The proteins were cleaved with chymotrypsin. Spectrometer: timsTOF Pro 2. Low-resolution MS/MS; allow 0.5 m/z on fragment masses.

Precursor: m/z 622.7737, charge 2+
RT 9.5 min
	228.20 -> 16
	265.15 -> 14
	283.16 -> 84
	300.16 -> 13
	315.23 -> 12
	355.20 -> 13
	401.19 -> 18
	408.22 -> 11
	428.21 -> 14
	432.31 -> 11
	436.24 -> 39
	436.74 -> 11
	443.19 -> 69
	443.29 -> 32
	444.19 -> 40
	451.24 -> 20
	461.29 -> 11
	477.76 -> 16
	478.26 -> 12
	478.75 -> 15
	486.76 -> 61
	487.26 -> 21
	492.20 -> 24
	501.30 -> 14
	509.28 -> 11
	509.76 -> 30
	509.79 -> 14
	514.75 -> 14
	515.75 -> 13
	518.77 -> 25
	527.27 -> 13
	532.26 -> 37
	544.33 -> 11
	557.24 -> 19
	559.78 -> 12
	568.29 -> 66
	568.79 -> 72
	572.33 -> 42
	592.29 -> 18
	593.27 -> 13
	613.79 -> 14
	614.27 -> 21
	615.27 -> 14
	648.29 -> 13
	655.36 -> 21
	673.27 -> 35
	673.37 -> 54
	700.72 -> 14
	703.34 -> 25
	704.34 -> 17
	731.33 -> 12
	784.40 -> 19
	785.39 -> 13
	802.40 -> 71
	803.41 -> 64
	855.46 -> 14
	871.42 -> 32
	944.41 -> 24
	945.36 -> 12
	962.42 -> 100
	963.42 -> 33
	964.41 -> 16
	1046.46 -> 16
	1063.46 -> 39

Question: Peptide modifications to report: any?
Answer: Yes (carbamidomethylation on C8).

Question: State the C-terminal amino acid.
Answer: That is tyrosine (Y).

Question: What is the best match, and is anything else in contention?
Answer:
  VKSQETEC[Carbamidomethyl]TY, probability 99%

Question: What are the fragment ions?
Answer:
y2: 283.16
y3: 443.19
y5: 673.27
b2: 228.20
b3: 315.23
b4: 443.29
b5: 572.33
b8: 962.42
b9: 1063.46
b9^2: 532.26
y2-H2O: 265.15
b6-H2O: 655.36
b7-H2O: 784.40
b8-H2O: 944.41
b9-NH3: 1046.46
a5: 544.33
y6 or b7: 802.40
prec-H2O^2: 613.79
b8-H2O+i: 945.36
b8+i: 963.42

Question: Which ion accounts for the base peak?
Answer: m/z 962.42 represents b8, namely the first 8 residues (VKSQETEC), charge 1+.

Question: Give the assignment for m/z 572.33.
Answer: Peak m/z 572.33 -> b5: the first 5 residues (VKSQE), charge 1+.

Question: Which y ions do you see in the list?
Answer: y2, y3 and y5.